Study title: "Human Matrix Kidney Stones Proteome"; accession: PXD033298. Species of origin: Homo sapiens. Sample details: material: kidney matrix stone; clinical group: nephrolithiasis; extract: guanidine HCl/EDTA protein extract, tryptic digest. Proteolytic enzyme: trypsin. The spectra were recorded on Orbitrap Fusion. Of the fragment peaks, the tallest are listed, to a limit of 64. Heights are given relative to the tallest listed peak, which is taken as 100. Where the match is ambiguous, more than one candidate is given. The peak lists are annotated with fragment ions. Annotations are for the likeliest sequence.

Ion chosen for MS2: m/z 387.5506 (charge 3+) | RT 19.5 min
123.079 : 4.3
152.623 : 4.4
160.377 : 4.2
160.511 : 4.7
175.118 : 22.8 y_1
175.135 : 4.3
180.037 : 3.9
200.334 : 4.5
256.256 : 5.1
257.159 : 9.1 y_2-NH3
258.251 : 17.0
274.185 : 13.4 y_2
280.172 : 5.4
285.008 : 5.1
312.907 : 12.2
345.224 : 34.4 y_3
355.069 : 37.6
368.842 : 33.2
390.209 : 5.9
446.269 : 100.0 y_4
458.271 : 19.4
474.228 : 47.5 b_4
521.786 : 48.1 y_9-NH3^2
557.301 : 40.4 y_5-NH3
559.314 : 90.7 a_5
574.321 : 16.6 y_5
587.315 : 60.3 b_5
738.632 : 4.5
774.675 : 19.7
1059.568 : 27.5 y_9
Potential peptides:
1. TSREIQTAVR (prob. 0.99)
Modified residues: none
Molecular formula: C47H85N17O17
Theoretical neutral mass: 1159.6309 Da
Precursor mass error: -0.8 ppm
Matched intensity: 72%
Cleavages seen: 7 of 9
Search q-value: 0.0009
Measured neutral mass: 1159.630 Da
Specificity: one end was not made by the enzyme
Residues the ladder does not order: S2-E4